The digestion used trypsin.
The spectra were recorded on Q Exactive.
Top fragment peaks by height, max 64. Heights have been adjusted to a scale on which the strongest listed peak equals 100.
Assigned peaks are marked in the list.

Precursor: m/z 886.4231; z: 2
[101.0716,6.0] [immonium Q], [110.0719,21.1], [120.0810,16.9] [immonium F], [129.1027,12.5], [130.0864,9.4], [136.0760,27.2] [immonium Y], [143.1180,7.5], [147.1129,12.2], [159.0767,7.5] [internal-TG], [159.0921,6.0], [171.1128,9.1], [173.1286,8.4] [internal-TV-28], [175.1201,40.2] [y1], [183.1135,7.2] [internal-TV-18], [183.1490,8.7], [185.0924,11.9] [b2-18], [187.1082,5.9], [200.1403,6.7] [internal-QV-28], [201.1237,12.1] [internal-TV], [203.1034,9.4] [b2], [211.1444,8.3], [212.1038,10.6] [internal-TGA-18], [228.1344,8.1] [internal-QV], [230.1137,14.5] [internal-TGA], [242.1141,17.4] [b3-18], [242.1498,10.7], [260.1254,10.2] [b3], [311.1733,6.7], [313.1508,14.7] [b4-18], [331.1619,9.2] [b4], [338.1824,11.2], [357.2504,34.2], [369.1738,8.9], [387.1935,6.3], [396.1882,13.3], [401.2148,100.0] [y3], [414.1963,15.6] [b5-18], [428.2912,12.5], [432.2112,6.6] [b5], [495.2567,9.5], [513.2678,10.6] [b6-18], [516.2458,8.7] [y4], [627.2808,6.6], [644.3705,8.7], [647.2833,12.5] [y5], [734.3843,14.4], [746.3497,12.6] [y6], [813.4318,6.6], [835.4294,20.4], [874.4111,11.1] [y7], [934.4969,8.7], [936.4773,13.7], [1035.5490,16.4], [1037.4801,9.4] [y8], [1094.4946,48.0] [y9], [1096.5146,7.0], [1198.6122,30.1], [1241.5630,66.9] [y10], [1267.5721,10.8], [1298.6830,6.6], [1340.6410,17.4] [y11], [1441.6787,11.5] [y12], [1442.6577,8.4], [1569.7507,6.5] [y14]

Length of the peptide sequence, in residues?
Peptide length = 16 residues.

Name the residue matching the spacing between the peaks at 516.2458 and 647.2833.
That is a gap of 131.0375, so it matches methionine (M) (residue mass 131.0405).

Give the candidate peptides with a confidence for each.
1) TTGATVFGYQVMDPER - 0.99
Probable second peptide in the scan: ADISSVYTVTGPLYER (2+, m/z 885.95): 734.38 y6, 835.43 y7, 934.50 y8, 1035.55 y9, 1198.61 y10